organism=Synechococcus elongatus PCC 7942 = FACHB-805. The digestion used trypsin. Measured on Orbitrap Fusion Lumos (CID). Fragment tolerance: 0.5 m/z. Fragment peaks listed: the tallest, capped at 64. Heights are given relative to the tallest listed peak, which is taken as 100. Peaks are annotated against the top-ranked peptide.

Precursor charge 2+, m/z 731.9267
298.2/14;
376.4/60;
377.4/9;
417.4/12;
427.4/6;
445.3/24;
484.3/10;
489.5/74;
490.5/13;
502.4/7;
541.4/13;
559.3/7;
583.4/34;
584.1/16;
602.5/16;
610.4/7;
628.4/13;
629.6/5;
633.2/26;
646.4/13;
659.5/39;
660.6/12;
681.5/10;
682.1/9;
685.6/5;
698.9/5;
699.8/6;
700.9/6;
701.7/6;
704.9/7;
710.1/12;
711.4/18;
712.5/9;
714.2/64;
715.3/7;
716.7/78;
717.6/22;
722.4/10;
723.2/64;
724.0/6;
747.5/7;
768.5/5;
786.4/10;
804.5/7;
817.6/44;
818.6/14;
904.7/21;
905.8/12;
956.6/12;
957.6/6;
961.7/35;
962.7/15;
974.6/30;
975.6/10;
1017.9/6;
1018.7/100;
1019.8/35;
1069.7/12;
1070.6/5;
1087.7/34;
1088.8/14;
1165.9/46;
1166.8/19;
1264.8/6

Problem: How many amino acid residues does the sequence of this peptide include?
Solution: The peptide is 13 residues long.

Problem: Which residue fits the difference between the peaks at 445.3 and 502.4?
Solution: Between the peaks lies a gap of 57.1, matching glycine (G), for which the residue mass is 57.0.

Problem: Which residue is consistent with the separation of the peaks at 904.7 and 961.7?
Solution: Gap of 57.0 observed, consistent with residue mass 57.0 for glycine (G).

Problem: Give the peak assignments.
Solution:
y1 +K(tmt): 376.4
y2 +L: 489.5
y3 +L: 602.5
y4 +G: 659.5
y5 +G: 716.7
y6 +T: 817.6
y7 +S: 904.7
y8 +G: 961.7
y9 +G: 1018.7
y10 +F: 1165.9
y10++: 583.4
y11 +V: 1264.8
y11++: 633.2
y12++ +P: 681.5
b3 +TPV: 298.2
b4 +F: 445.3
b5 +G: 502.4
b6 +G: 559.3
b7 +S: 646.4
b8 +T: 747.5
b9 +G: 804.5
b11 +GL: 974.6
b12 +L: 1087.7
b4-H2O: 427.4
b5-H2O: 484.3
b6-H2O: 541.4
b7-H2O: 628.4
b9-H2O: 786.4
b11-H2O: 956.6
b12-H2O: 1069.7
a4: 417.4
precursor-H2O++: 723.2
y1 isotope: 377.4
y2 isotope: 490.5
y4 isotope: 660.6
y5 isotope: 717.6
y6 isotope: 818.6
y7 isotope: 905.8
y8 isotope: 962.7
b11 isotope: 975.6
y9 isotope: 1019.8
b12-H2O isotope: 1070.6
b12 isotope: 1088.8
y10 isotope: 1166.8

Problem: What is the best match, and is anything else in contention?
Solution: TPVFGGSTGGLLK(tmt)
P(correct): 99%

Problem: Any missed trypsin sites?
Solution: No missed sites.